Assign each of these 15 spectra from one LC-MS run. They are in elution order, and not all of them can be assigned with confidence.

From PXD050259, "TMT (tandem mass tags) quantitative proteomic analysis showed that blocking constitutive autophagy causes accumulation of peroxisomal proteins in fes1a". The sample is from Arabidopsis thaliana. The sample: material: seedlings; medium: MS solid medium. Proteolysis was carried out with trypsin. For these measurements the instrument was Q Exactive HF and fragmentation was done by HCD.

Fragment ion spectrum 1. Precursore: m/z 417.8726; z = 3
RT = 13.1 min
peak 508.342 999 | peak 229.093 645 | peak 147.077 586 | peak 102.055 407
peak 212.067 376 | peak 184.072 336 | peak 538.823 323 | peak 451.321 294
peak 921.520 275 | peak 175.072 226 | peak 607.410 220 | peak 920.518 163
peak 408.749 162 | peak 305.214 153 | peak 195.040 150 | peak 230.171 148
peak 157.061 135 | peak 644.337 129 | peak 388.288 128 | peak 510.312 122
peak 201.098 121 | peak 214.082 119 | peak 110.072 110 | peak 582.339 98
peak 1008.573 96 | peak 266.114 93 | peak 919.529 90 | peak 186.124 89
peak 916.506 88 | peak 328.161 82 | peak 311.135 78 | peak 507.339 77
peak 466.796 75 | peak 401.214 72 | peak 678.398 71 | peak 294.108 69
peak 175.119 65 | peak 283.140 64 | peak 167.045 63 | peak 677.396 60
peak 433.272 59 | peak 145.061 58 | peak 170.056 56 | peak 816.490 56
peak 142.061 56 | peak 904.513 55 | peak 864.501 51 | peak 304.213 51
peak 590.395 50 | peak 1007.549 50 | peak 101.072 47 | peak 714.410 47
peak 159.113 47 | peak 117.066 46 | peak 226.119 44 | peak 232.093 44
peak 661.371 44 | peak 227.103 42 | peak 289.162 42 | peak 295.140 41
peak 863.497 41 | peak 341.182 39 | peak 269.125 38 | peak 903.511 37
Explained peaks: -
Proposed peptide: unidentified
Precursor neutral mass: 1250.596 Da

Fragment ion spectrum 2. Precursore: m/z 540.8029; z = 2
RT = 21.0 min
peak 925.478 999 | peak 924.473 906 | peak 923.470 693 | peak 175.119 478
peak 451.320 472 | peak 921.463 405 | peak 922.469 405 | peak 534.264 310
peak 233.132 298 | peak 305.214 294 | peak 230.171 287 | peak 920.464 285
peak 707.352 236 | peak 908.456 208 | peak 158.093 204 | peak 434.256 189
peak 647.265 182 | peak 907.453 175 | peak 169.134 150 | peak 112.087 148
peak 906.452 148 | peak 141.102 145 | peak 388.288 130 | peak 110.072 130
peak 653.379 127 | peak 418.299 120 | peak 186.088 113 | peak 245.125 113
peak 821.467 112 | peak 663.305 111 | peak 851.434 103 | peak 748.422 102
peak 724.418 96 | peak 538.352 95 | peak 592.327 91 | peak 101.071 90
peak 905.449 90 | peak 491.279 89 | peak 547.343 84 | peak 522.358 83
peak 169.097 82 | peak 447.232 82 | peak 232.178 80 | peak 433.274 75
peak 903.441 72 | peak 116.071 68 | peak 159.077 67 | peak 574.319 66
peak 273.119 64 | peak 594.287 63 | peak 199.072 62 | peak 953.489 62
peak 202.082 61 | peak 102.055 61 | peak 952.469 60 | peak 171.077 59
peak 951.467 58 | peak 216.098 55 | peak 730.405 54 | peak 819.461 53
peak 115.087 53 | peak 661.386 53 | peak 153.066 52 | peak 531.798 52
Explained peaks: y1 175.119; y6 534.264; y7 663.305; b1 418.299; b2 547.343; b4 661.386; b5 748.422; b6 819.461; y1-17 158.093; y2-17 245.125; b5-18 730.405; precursor-18^2 531.798; imm. E 102.055; imm. R-17 112.087; tag ion 305.214
Proposed peptide: [+304.2071]-LEGGSASR
Confidence: 90%
Molecular formula: C38[13C]7H78N12[15N]2O16; Explained intensity: 20%; Backbone bonds with an ion: 6 of 7; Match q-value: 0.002; Precursor neutral mass: 1079.591 Da; Residues the ladder does not order: none

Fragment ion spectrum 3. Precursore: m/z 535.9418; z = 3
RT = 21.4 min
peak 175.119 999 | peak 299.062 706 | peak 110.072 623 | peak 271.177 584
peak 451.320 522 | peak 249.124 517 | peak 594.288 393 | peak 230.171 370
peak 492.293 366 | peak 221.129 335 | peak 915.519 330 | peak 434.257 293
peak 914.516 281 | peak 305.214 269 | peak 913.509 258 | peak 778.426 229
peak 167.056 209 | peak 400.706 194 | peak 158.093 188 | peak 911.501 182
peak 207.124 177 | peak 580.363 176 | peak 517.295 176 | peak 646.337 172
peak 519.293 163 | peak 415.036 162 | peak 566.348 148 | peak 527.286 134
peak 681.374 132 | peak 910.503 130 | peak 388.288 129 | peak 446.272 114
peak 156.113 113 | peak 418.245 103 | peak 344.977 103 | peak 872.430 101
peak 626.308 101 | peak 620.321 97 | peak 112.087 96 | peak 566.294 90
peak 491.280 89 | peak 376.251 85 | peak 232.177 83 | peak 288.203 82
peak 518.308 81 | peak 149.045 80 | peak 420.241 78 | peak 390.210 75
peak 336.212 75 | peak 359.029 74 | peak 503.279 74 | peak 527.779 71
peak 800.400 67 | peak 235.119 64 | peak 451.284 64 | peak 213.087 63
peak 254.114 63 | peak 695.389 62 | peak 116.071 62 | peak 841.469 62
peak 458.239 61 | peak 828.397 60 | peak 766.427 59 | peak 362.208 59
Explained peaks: y1 451.320; y2 566.348; y3 681.374; y4 778.426; b1 434.257; b2 594.288; b4 828.397; a2 566.294; a4 800.400; imm. H 110.072; tag ion 305.214
Proposed peptide: [+304.2071]-EC[+57.0215]PHPDDK[+304.2071]
Confidence: 90%
Molecular formula: C56[13C]14H110N14[15N]4O22S; Explained intensity: 23%; Backbone bonds with an ion: 6 of 7; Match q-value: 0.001; Precursor neutral mass: 1604.804 Da; Residues the ladder does not order: P3-H4

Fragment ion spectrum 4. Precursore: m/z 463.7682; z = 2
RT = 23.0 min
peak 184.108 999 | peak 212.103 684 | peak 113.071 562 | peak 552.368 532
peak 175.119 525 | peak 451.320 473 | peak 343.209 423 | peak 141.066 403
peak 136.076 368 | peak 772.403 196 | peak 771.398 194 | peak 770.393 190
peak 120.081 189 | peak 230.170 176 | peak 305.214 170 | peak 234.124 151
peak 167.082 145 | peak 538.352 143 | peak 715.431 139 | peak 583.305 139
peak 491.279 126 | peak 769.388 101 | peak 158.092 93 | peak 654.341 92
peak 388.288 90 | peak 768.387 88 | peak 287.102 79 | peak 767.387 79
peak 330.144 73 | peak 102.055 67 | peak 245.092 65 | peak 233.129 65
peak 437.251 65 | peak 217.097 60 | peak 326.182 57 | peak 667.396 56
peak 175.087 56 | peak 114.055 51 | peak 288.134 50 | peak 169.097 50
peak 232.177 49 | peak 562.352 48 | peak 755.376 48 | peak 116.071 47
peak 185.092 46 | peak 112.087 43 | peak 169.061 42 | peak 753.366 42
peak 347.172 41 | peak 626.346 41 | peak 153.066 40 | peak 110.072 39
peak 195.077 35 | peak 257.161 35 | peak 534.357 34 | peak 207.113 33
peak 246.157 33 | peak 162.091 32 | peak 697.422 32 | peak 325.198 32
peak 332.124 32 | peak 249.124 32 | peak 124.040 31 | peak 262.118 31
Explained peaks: -
Proposed peptide: not identified
Precursor neutral mass: 925.522 Da

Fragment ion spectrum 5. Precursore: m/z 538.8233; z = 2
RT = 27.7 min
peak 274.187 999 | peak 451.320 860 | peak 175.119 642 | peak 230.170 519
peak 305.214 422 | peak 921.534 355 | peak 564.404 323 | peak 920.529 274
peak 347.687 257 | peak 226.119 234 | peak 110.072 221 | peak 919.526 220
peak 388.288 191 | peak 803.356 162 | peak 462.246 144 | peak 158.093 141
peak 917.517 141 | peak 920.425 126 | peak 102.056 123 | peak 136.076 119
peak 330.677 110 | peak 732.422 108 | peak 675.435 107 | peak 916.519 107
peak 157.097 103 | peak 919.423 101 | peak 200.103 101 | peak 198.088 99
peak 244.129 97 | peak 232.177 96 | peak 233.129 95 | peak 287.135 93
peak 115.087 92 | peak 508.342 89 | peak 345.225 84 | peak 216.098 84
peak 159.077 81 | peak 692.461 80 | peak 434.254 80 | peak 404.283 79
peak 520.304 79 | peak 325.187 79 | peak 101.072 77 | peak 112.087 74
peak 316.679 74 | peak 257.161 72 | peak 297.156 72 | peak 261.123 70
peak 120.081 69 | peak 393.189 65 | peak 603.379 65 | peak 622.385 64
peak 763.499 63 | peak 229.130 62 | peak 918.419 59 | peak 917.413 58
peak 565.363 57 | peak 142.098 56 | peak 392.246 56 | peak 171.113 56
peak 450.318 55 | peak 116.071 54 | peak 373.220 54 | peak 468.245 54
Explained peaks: -
Proposed peptide: not identified
Precursor neutral mass: 1075.632 Da

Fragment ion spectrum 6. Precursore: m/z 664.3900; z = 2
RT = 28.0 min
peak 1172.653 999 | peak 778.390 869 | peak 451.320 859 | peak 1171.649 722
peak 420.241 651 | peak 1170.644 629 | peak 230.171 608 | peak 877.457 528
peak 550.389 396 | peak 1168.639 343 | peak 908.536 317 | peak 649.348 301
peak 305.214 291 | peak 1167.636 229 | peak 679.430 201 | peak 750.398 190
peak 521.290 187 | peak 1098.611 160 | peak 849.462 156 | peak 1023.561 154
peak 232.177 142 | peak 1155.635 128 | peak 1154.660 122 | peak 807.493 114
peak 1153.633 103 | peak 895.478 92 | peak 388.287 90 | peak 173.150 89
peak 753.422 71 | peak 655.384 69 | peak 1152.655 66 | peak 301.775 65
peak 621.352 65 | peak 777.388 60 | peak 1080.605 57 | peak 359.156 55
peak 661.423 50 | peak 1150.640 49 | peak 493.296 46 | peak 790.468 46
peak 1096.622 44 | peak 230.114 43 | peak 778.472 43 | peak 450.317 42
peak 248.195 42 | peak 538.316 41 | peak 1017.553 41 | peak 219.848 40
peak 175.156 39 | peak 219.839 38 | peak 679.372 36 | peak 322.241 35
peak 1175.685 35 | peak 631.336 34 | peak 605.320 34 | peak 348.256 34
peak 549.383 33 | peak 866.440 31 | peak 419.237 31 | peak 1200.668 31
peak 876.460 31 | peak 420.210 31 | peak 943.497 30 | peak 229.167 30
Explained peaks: -
Proposed peptide: unidentified
Precursor neutral mass: 1326.765 Da

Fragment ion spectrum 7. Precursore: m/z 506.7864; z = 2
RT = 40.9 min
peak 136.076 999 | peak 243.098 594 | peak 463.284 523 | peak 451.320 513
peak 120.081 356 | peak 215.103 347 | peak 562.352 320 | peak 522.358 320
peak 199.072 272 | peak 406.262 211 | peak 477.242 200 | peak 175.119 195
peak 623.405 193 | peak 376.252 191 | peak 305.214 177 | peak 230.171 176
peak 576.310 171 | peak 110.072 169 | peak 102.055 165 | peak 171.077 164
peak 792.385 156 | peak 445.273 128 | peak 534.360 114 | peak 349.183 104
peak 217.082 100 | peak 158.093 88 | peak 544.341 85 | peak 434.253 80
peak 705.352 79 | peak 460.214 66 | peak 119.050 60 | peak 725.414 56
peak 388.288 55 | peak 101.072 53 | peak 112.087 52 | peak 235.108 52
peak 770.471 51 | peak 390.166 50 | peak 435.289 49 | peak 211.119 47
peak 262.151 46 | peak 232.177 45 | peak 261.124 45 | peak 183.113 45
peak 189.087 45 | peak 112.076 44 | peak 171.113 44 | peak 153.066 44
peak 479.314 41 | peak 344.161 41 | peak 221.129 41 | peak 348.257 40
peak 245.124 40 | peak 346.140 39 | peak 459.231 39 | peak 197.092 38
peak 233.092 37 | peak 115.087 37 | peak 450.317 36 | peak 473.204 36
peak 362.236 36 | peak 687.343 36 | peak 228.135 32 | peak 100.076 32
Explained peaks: -
Proposed peptide: no reliable match
Precursor neutral mass: 1011.558 Da
A peptide near this m/z would explain some peaks: [+304.2071]-ASVYSEVQSSR, charge 3, m/z 506.27; its peaks: y1 175.119; y2 262.151; y3 349.183; b2 463.284; y4 477.242; b3 562.352; y5 576.310; y6 705.352; b4 725.414; y7 792.385

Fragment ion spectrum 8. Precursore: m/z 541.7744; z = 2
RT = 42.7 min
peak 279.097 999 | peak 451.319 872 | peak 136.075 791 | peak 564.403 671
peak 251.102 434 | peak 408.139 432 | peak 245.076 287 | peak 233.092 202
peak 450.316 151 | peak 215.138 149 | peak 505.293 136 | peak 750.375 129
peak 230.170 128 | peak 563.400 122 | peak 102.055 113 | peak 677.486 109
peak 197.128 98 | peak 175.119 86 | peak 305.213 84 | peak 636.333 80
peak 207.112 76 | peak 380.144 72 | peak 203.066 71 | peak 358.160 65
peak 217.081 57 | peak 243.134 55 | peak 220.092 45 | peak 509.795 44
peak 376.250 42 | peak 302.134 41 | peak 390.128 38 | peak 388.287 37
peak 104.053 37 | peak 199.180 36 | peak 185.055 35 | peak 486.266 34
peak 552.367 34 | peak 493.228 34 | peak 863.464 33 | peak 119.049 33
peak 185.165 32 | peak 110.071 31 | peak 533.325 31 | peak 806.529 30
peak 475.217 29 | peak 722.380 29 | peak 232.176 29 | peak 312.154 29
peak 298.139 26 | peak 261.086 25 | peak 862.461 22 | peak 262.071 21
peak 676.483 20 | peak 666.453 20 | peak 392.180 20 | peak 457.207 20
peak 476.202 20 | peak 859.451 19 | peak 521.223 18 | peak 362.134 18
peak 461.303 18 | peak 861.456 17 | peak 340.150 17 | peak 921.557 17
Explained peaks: y2 220.092; b1 376.250; b2 505.293; b3 636.333; b4 750.375; b5 863.464; y2-17 203.066; a4 722.380; imm. E 102.055; imm. M 104.053; tag ion 305.213
Proposed peptide: [+304.2071]-AEMNLSN
Confidence: 60%
Precursor neutral mass: 1081.534 Da

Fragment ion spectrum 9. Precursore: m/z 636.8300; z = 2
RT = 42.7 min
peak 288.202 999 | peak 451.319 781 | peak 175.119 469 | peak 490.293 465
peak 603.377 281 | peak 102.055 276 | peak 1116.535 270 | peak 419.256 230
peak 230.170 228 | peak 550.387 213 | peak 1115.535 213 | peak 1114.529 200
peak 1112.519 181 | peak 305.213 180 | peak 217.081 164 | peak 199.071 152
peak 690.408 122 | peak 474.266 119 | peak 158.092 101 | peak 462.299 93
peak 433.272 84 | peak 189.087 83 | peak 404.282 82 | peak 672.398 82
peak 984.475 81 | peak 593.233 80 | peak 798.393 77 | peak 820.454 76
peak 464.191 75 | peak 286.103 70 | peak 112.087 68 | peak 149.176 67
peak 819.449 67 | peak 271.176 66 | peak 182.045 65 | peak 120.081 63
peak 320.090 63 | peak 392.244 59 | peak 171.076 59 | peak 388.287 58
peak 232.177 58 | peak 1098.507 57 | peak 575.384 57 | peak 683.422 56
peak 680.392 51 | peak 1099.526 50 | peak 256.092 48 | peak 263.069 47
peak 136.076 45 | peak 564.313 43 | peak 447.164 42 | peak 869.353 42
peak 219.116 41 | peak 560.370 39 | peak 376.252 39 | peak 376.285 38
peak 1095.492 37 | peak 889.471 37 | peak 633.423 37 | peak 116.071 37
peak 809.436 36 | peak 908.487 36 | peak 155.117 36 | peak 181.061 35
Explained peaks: -
Proposed peptide: unassigned
Precursor neutral mass: 1271.645 Da

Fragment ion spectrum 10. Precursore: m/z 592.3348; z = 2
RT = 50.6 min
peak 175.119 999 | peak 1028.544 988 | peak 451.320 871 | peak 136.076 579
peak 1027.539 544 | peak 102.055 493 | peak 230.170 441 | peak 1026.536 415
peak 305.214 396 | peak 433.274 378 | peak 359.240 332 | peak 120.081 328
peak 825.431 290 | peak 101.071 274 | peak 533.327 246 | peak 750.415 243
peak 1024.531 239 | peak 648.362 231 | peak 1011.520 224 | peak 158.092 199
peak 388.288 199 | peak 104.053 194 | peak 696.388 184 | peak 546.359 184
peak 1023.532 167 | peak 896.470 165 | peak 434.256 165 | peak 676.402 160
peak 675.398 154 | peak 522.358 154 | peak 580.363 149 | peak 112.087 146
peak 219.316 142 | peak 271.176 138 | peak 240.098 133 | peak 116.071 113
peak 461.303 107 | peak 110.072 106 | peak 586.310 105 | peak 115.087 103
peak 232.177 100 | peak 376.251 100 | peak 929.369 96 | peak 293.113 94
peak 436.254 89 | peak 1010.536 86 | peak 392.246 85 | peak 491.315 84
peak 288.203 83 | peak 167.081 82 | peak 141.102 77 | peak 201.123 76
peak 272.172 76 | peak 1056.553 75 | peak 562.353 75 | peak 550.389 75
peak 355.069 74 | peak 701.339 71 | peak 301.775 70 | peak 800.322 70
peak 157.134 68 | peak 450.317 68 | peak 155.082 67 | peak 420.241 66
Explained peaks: y1 175.119; y2 288.203; y3 359.240; y6 750.415; b1 434.256; b2 533.327; b3 696.388; b4 825.431; b5 896.470; y1-17 158.092; y2-17 271.176; imm. E 102.055; imm. R-17 112.087; imm. Y 136.076; tag ion 305.214
Proposed peptide: [+304.2071]-EVYEALR
Confidence: 90%
Molecular formula: C47[13C]7H87N11[15N]2O16; Explained intensity: 34%; Backbone bonds with an ion: 6 of 6; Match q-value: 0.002; Precursor neutral mass: 1182.655 Da; Residues the ladder does not order: none

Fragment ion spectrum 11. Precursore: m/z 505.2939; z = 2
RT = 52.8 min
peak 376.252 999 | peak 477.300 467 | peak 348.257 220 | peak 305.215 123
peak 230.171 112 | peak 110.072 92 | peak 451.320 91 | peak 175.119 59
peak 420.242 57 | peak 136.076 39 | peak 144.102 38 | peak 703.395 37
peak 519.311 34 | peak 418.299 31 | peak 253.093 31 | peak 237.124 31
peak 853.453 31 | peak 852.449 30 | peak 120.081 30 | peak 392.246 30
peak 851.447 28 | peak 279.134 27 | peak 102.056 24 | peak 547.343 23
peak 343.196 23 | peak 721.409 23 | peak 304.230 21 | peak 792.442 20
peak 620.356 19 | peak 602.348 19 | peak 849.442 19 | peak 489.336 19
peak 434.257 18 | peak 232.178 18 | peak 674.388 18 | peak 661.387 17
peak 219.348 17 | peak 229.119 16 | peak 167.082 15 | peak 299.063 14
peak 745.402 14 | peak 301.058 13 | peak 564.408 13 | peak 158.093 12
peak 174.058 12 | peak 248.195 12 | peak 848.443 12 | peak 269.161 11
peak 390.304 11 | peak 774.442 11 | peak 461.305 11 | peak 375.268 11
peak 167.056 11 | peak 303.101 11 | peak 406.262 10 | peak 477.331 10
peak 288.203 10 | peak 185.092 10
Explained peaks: -
Proposed peptide: not identified
Precursor neutral mass: 1008.573 Da

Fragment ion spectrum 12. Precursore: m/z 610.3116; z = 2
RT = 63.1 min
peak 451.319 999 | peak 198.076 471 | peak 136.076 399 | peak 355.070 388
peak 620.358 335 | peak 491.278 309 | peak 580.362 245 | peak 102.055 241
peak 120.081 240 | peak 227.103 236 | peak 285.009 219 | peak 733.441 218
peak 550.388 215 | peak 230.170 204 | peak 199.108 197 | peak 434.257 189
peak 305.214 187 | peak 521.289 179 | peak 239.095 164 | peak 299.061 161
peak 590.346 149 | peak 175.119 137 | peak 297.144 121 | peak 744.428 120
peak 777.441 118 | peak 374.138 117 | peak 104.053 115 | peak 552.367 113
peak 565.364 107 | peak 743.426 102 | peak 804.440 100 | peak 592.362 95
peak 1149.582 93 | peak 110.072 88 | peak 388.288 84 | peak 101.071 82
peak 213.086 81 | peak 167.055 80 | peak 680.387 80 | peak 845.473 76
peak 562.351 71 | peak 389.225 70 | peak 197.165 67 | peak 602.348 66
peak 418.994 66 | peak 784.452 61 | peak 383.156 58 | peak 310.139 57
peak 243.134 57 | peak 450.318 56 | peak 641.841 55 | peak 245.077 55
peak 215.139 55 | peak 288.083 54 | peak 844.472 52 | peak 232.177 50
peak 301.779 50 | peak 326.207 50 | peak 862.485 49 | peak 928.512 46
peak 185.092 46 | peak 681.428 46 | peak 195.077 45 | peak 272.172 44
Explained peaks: -
Proposed peptide: none found
Precursor neutral mass: 1218.609 Da

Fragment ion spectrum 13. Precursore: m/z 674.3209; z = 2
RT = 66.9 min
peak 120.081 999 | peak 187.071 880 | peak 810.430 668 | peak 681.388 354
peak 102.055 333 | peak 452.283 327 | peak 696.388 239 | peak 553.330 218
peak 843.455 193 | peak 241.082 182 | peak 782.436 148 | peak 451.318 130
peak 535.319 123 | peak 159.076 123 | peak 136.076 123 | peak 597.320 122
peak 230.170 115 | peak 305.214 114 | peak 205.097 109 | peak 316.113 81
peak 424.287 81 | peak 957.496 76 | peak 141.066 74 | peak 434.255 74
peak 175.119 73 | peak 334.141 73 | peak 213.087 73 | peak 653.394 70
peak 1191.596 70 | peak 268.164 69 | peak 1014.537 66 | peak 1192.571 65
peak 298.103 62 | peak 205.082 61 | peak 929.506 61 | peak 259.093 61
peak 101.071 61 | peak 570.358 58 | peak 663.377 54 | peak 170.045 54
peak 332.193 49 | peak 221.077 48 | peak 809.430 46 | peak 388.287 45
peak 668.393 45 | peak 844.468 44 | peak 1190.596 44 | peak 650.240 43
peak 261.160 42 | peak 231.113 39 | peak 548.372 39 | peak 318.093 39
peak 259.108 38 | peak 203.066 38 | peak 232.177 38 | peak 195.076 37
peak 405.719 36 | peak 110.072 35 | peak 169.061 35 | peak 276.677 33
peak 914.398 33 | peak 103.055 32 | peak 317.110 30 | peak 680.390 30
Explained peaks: y2 205.082; b1 452.283; b2 553.330; b3 681.388; b4 810.430; b5 957.496; y2-18 187.071; y3-18 316.113; b2-18 535.319; b3-18 663.377; a1 424.287; a3 653.394; a4 782.436; a5 929.506; int FG 205.097; int EE-18 241.082; int EE 259.093; int EFG 334.141; imm. Q 101.071; imm. E 102.055; imm. F 120.081; tag ion 305.214
Proposed peptide: [+304.2071]-FTQEFGEEG
Confidence: 90%
Molecular formula: C54[13C]7H87N11[15N]2O21; Explained intensity: 65%; Backbone bonds with an ion: 6 of 8; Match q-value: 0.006; Precursor neutral mass: 1346.627 Da; Residues the ladder does not order: G6-E7, E8-G9

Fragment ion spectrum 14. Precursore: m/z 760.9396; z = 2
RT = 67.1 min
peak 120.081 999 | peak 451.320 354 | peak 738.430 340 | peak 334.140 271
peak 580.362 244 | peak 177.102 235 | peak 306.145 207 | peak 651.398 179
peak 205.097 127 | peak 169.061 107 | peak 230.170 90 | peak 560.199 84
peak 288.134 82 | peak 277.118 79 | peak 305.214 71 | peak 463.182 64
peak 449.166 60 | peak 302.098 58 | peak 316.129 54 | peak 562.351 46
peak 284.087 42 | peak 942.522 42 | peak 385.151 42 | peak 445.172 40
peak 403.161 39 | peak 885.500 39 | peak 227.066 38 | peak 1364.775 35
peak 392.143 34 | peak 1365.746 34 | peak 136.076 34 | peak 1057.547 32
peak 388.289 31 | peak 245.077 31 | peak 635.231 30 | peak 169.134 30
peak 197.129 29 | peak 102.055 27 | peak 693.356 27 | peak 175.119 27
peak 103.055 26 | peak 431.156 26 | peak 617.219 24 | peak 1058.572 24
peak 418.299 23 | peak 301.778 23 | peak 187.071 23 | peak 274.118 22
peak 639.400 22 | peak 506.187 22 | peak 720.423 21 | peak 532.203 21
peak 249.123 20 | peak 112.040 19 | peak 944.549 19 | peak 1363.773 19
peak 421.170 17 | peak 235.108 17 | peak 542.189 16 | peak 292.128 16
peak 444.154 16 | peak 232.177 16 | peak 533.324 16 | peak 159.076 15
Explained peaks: -
Proposed peptide: none found
Precursor neutral mass: 1519.865 Da

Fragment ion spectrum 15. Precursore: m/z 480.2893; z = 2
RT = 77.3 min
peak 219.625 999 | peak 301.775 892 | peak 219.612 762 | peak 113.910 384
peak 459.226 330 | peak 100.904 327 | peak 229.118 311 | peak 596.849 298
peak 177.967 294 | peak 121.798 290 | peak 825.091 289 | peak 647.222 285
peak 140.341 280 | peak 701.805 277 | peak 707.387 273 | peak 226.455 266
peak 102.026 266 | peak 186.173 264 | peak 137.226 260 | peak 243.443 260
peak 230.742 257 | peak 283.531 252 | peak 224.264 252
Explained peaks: -
Proposed peptide: unknown
Precursor neutral mass: 958.564 Da